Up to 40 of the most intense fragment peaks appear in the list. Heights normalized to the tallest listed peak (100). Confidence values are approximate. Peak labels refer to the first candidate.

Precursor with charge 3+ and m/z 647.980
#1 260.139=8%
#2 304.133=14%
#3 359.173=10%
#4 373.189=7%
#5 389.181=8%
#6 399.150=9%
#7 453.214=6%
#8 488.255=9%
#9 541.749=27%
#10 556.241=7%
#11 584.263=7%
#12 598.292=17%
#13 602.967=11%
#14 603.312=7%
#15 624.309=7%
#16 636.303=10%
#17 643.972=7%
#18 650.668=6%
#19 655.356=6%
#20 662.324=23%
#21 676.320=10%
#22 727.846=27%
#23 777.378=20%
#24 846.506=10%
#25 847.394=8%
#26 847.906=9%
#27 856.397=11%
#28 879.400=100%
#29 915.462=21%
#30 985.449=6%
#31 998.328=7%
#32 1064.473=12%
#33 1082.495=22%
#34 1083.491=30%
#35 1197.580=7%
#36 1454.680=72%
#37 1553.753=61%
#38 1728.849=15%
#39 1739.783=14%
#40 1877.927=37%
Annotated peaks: y(7) 856.397, y(8) +E 985.449, y(9) +P 1082.495, y(9)^2 541.749, y(10)^2 +L 598.292, y(11)^2 +Q 662.324, y(12) +M 1454.680, y(12)^2 727.846, y(13) +V 1553.753, y(13)^2 777.378, y(15)^2 +GM(ox) 879.400, b(4) 389.181, b(5) +V 488.255, y(9)-18 1064.473, y(15)-18 1739.783, int. GM(ox)V 304.133, int. VMQ 359.173, int. MQL 373.189, int. PEGD 399.150, y(9) M+1 1083.491
Best match: ALGM(ox)VMQLPEGDRYSMK
Match confidence: 99%
Other possibilities: none
Backbone bonds with an ion: 8 of 16
Protein match: ATP-dependent zinc metalloprotease FtsH (ftsH, B8H444)
Residues: 441-457
Order taken from the database: A1-L2, G3-M4, G11-K17

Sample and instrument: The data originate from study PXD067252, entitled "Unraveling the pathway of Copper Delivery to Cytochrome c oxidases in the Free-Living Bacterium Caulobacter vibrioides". Source organism: Caulobacter vibrioides NA1000. Sample conditions: strain: NA1000; material: whole cells. Enzyme: trypsin. MS/MS acquired on timsTOF Pro.